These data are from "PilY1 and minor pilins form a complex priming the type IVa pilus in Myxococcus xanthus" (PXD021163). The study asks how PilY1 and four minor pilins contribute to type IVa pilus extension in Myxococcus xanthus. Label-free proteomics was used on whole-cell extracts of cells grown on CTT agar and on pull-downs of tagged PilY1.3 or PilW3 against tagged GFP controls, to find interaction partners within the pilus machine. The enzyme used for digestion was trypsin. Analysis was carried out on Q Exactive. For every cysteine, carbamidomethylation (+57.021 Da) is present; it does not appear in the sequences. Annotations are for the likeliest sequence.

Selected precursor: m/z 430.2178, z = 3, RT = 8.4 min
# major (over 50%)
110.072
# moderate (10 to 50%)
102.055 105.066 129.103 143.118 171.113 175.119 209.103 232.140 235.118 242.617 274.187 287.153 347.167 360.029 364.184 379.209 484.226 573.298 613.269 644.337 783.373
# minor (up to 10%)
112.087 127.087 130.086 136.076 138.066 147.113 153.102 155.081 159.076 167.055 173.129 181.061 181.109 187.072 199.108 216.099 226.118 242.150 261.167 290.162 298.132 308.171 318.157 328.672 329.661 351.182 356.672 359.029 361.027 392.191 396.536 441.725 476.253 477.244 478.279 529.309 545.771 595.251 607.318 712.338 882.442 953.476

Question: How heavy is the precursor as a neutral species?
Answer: Mass (neutral) 1287.632 Da, computed as (m/z − 1.00728) × 3.

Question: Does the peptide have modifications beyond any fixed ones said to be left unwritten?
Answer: No modification to report.

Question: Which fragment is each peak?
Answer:
| m/z | ion |
|---|---|
| 102.055 | immonium E |
| 110.072 | immonium H |
| 112.087 | immonium R-NH3 |
| 171.113 | a2+ |
| 175.119 | y1+ |
| 181.109 | int(HA-CO) |
| 199.108 | b2+ |
| 209.103 | int(HA) |
| 232.140 | y2+ |
| 235.118 | int(PH) |
| 242.150 | int(AVA) |
| 242.617 | y4++ |
| 298.132 | y5-H2O++ |
| 308.171 | a3+ |
| 318.157 | b3-H2O+ |
| 347.167 | y3+ |
| 356.672 | y6++ |
| 364.184 | y10+++ |
| 379.209 | int(HAVA) |
| 392.191 | y7++ |
| 396.536 | y11+++ |
| 441.725 | y8++ |
| 477.244 | y9++ |
| 484.226 | y4+ |
| 545.771 | y10++ |
| 613.269 | y5+ |
| 712.338 | y6+ |
| 783.373 | y7+ |
| 882.442 | y8+ |
| 953.476 | y9+ |

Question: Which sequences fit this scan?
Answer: TPHAVAVEHDGR
Match confidence: 0.99